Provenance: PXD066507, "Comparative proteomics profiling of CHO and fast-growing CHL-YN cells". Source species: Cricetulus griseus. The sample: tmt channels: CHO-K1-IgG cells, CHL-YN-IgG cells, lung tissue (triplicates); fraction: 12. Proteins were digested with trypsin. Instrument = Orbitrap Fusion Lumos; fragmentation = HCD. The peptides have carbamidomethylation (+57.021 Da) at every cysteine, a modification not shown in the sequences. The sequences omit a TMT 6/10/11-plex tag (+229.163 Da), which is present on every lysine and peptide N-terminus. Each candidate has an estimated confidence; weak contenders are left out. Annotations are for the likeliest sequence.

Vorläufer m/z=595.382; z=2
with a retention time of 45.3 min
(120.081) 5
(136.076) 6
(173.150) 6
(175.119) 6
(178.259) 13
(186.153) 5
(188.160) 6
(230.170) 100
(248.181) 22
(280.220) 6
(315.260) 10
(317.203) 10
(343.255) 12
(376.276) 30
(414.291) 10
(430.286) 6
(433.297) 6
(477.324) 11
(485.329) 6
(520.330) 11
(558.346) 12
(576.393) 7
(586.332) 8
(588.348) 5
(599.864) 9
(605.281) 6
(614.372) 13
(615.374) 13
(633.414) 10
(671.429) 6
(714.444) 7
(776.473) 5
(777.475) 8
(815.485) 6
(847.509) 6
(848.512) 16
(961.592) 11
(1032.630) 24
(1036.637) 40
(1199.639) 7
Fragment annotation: 376.276 = y(1) +K; 477.324 = y(2) +T; 576.393 = y(3) +V; 776.473 = y(5) +AE; 847.509 = y(6) +A; 343.255 = b(1) +L; 414.291 = b(2) +A; 485.329 = b(3) +A; 614.372 = b(4) +E; 315.260 = a(1); 230.170 = tag ion
Ranking:
#1 LAAEVTK - 99%
Mods: only the fixed ones; Elemental formula: C48[13C]8H98N10[15N]2O15; Monoisotopic mass: 1188.7484 Da; Explained intensity: 41%; Bonds covered: 6 of 6; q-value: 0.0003; Precursor neutral mass: 1188.749 Da